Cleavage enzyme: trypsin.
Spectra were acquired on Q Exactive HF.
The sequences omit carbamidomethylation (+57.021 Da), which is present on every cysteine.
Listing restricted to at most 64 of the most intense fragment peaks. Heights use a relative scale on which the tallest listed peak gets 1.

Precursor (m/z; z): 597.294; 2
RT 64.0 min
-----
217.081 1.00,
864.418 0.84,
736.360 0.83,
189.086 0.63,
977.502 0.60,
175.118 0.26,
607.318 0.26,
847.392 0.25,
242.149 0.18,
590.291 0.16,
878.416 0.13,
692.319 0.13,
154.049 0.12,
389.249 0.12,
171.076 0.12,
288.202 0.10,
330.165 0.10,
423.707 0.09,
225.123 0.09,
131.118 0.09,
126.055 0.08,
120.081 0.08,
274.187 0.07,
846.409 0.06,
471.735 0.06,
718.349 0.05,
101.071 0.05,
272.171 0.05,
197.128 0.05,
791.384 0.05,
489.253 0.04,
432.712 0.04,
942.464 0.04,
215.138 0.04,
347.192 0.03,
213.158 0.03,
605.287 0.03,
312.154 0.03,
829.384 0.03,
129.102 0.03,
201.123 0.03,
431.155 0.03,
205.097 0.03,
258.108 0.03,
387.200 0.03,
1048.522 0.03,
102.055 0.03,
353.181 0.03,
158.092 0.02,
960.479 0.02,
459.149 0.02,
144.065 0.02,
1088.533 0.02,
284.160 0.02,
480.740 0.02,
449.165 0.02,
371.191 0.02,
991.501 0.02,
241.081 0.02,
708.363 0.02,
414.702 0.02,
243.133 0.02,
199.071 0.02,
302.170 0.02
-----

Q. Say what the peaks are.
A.
- y1 +R, 175.118
- y3 +LT, 389.249
- y4 +W(+31.99), 607.318
- y7 +ADA, 864.418
- y7²⁺, 432.712
- y8 +L, 977.502
- y8²⁺, 489.253
- b2 +TD, 217.081
- b3 +L, 330.165
- y1-NH3, 158.092
- y4-NH3, 590.291
- y7-H2O, 846.409
- y7-NH3, 847.392
- y7-H2O²⁺, 423.707
- y8-NH3, 960.479
- y8-NH3²⁺, 480.740
- b2-H2O, 199.071
- b3-H2O, 312.154
- a2, 189.086
- a3, 302.170
- LT-H2O internal, 197.128
- LT internal, 215.138
- ADA internal, 258.108
- LADA internal, 371.191

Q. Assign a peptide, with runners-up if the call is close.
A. TDLADAW(+31.99)LTR (probable, 90%)

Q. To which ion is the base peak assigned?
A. Assignment for m/z 217.081: b2, i.e. the first 2 residues (TD), charge 1+.

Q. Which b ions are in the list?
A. b2 and b3.

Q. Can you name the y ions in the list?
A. y1, y3, y4, y7 and y8.

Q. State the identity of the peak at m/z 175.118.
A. That peak, m/z 175.118, is y1: the last residue (R), charge 1+.